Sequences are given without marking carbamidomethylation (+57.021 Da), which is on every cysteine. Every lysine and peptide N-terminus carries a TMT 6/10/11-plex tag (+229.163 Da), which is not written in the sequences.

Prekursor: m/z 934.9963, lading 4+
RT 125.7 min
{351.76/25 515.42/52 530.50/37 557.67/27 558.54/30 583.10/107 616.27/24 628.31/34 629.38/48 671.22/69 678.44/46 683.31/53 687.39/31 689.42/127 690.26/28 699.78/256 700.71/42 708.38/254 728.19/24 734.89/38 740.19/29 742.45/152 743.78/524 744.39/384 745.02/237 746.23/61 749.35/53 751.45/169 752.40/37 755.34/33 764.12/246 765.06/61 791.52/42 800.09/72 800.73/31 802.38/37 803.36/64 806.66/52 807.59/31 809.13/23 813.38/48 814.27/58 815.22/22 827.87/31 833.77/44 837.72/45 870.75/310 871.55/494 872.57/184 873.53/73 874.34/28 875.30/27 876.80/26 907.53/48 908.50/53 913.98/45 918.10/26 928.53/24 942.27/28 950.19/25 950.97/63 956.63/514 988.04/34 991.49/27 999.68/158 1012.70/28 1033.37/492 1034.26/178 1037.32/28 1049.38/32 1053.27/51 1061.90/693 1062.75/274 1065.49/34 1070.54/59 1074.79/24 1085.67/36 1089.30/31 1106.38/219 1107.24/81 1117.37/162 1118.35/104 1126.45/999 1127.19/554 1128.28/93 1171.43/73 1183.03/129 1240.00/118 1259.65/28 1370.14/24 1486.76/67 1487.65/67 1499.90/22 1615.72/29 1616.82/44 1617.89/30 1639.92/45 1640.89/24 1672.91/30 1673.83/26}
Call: GDINIEGPSM[+15.9949]NIEGPDLNVEGPEGGLKGPK (confidence 99%)
Modified residues: oxidation on M10
Error: -1.0 ppm
Share of listed intensity explained: 59%
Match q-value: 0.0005
Protein: Neuroblast differentiation-associated protein AHNAK (AHNAK, Q09666)
Location: 3501-3530
Species: Homo sapiens
Labelled peaks: b3 (515.42); y3 (530.50); b4 (629.38); y16^3 (689.42); y10^2 (699.78); y17^3 (708.38); b5 (742.45); b12^2 (743.78); y18^3 (751.45); y11^2 (764.12); y13^2 (870.75); b6 (871.55); b6 M+1 (872.57); b7 (928.53); y24^3 (956.63); b17^2 (999.68); y16^2 (1033.37); y17^2 (1061.90); b19^2 (1106.38); y18-18^2 (1117.37); y18^2 (1126.45); y19^2 (1183.03); y20^2 (1240.00); b10 (1259.65); b12 (1486.76); b12 M+1 (1487.65); b13 (1615.72)

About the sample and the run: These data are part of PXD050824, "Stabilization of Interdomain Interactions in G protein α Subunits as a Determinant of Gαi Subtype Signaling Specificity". Species sampled: Homo sapiens. Proteins were digested with trypsin. MS2 spectra: CID, acquired on Orbitrap Fusion. Fragment masses are of low resolution, good to about 0.5 m/z.